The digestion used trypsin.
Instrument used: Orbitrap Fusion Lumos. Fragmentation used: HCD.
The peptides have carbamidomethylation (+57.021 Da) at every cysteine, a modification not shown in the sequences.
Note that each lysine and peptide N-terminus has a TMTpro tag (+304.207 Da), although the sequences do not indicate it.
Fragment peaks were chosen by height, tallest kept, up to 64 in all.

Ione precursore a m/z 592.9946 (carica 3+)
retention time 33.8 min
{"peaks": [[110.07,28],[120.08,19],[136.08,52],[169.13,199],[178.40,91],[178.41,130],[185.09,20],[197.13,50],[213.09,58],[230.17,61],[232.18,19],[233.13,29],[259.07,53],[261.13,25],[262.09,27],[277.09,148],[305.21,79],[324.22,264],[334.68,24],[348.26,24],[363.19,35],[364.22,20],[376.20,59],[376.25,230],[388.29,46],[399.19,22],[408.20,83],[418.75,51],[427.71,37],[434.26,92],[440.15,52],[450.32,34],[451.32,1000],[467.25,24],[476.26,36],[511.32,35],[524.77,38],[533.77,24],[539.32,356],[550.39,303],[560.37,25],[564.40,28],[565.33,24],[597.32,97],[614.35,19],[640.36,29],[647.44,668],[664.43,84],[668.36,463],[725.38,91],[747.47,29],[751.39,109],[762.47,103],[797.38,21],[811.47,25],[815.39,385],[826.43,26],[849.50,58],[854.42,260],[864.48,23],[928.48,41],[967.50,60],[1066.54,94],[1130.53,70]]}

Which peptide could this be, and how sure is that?
AYEM(ox)LSDPVK [very high, 99%]

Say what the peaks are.
136.08 [Imm-Y], 169.13 [internal-PV-CO], 185.09 [internal-DP-CO], 197.13 [internal-PV], 213.09 [internal-DP], 233.13 [internal-M(ox)L-CO], 259.07 [internal-EM(ox)-H2O], 261.13 [internal-M(ox)L], 277.09 [internal-EM(ox)], 305.21 [intact tag], 324.22 [y3 2+], 348.26 [a1], 376.25 [b1], 440.15 [internal-YEM(ox)], 451.32 [y1], 511.32 [a2], 539.32 [b2], 550.39 [y2], 640.36 [a3], 647.44 [y3], 668.36 [b3], 751.39 [b4-CH4SO], 762.47 [y4], 797.38 [b4-H2O], 815.39 [b4], 849.50 [y5], 864.48 [b5-CH4SO], 928.48 [b5], 1066.54 [b7-CH4SO], 1130.53 [b7]
Probably co-isolated: EYQELM(ox)NVK [z=3] - 597.32 [b2], 664.43 [y3], 725.38 [b3], 811.47 [y4], 854.42 [b4], 967.50 [b5]